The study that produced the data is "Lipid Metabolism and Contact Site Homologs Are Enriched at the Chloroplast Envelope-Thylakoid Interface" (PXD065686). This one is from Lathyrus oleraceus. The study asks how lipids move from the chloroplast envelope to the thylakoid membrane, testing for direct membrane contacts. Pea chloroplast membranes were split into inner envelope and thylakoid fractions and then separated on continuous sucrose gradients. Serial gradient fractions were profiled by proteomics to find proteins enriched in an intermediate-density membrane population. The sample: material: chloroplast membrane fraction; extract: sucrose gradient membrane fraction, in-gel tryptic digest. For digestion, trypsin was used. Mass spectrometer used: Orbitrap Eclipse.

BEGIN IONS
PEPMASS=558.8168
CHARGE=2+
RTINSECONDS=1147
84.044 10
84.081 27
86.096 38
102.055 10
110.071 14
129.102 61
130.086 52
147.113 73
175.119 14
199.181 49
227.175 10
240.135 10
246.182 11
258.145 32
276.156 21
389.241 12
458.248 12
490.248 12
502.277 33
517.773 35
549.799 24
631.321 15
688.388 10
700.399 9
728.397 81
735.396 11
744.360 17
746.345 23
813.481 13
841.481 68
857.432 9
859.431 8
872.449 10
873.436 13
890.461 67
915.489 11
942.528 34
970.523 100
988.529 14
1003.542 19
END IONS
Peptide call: IISREELEK (0.99)
PTMs: none
Theoretical neutral mass: 1115.6186 Da
Mass error: +0.4 ppm
Explained intensity: 77%
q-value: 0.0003
Organism: Pisum sativum
Assigned peaks:
| m/z | ion |
|---|---|
| 84.044 | Imm-E-H2O |
| 84.081 | Imm-K-NH3 |
| 86.096 | Imm-L/I |
| 102.055 | Imm-E |
| 129.102 | y1-H2O |
| 130.086 | y1-NH3 |
| 147.113 | y1 |
| 199.181 | a2 |
| 227.175 | b2 |
| 258.145 | y2-H2O |
| 276.156 | y2 |
| 389.241 | y3 |
| 502.277 | y8^2 |
| 700.399 | a6 |
| 728.397 | b6 |
| 813.481 | a7 |
| 841.481 | b7 |
| 872.449 | y7-H2O |
| 873.436 | y7-NH3 |
| 890.461 | y7 |
| 942.528 | a8 |
| 970.523 | b8 |
| 1003.542 | y8 |